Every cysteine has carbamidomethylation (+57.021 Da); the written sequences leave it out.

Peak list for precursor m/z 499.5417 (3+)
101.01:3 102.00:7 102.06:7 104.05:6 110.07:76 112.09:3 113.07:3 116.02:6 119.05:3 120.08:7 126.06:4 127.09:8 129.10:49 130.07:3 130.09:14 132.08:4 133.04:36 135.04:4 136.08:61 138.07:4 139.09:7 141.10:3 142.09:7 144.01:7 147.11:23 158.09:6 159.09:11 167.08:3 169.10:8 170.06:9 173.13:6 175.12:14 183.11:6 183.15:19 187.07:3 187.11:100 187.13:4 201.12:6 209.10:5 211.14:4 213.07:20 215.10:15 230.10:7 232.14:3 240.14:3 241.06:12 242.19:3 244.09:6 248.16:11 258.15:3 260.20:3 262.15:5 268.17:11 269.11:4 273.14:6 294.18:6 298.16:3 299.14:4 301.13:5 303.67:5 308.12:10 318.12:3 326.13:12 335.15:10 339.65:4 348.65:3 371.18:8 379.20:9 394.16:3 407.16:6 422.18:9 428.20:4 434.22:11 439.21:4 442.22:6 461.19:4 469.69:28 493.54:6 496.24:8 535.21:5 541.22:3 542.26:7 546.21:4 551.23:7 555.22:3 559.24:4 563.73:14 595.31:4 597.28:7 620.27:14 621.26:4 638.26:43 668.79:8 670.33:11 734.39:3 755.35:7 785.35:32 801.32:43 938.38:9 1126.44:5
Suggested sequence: CPIGMHYSECSR, high
Mods: only the fixed ones | Molecular formula: C60H93N19O20S3 | Calculated monoisotopic mass: 1495.6006 Da | Share of listed intensity explained: 43% | Bonds covered: 11 of 11 | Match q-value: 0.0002 | Taxon: Salmo salar | Precursor neutral mass: 1495.603 Da | Order not fixed by the main ion series: none
Peak annotations: 110.07: H immonium; 136.08: Y immonium; 801.32: y(6); 638.26: y(5); 133.04: a(1); 469.69: y(7)^2; 620.27: y(10)^2; 175.12: y(1); 563.73: y(9)^2; 326.13: int GMH; 268.17: int PIG; 422.18: y(3); 938.38: y(7); 371.18: b(3); 668.79: y(11)^2; 551.23: y(4); 102.06: E immonium; 230.10: a(2); 158.09: y(1)-NH3; 104.05: M immonium; 493.54: p-H2O^3; 1126.44: y(9); 535.21: y(8)^2; 262.15: y(2); 339.65: b(6)-H2O^2; 439.21: int IGMH; 428.20: b(4); 559.24: b(5); 541.22: b(5)-H2O; 112.09: R-NH3 immonium; 555.22: y(9)-NH3^2; 348.65: b(6)^2

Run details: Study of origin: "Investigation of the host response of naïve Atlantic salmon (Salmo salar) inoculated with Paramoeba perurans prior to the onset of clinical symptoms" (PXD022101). Species sampled: Salmo salar. The sample: material: blood serum. Proteolysis: trypsin. The instrument was Q Exactive, and the fragmentation method was HCD.